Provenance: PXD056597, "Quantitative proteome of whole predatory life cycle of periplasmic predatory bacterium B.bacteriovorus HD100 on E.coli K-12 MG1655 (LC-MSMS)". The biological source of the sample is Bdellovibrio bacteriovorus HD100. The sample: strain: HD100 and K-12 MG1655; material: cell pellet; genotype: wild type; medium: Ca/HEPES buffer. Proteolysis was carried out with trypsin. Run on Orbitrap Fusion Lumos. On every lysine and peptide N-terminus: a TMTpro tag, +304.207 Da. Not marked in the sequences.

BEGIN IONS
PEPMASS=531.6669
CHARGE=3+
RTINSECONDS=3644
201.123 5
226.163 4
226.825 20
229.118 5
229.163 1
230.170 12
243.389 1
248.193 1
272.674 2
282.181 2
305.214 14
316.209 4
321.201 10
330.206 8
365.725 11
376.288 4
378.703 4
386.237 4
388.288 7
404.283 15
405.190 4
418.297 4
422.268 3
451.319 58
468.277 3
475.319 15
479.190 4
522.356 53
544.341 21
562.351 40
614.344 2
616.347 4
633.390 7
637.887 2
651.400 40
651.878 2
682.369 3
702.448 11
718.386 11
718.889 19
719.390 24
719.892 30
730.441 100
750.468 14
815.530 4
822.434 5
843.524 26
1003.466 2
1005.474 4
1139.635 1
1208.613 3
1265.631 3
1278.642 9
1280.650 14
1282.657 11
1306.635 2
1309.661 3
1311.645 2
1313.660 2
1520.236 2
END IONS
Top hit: VASPAIVEAK
Reliability: 0.90
Also possible: VLPQTEVAK, probability 0.05
Another sequence also explains some of the peaks.
Mods: only the fixed ones
Elemental formula: C60[13C]14H127N13[15N]4O20
Error: -0.4 ppm
Order not shown by the fragments: P4-A5
Fragment annotation (first sequence): 201.123 [int(VE-CO)] | 226.163 [y1++] | 229.118 [int(VE)] | 282.181 [int(PAI)] | 305.214 [cleaved tag] | 376.288 [a1] | 404.283 [b1] | 451.319 [y1] | 475.319 [b2] | 522.356 [y2] | 544.341 [b3-H2O] | 562.351 [b3] | 633.390 [y3-H2O] | 651.400 [y3] | 702.448 [a5] | 730.441 [b5] | 750.468 [y4] | 815.530 [a6] | 843.524 [b6]